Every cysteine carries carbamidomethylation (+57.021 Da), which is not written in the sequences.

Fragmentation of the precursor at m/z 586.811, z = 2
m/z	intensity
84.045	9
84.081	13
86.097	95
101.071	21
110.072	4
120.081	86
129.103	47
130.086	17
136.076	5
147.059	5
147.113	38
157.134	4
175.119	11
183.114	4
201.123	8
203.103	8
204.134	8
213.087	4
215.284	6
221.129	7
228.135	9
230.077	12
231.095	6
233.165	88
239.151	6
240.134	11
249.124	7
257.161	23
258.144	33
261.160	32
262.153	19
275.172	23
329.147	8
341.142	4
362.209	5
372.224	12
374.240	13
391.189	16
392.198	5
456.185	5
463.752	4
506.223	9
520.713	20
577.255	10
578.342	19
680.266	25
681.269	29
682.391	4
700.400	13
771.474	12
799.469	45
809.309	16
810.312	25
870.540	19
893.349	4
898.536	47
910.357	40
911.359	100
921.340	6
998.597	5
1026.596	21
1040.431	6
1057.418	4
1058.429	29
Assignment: EVQETLTPAGK
Match confidence: 90%
Other contenders: none in contention
Modifications: none
Formula: C50H85N13O19
Calculated mass: 1171.6085 Da
Backbone bonds with an ion: 4 of 10
Source protein: Core Histone H2A/H2B/H3 domain-containing protein (Esi_0033_0106, D7FXM0)
Residues: 78-88
Neutral mass: 1171.607 Da
Assignments:
imm L/I	86.097
y1-H2O	129.103
y1	147.113
y3-NH3	258.144
y3	275.172
y3-H2O	257.161
imm Q	101.071
y1-NH3	130.086
imm K-NH3	84.081
y4	372.224
imm E-H2O	84.045
y5-H2O²⁺	228.135
y2	204.134
a2	201.123
y9-H2O²⁺	463.752

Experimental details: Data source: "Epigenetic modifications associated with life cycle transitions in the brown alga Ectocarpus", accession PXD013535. The sample was obtained from Ectocarpus siliculosus. Sample conditions: strain: Ec32; material: histones from isolated nuclei; extract: acid-extracted histones, SDS-PAGE gel band, protease digest. The digest was prepared with trypsin. The spectra come from Q Exactive HF-X, and fragmentation was by HCD.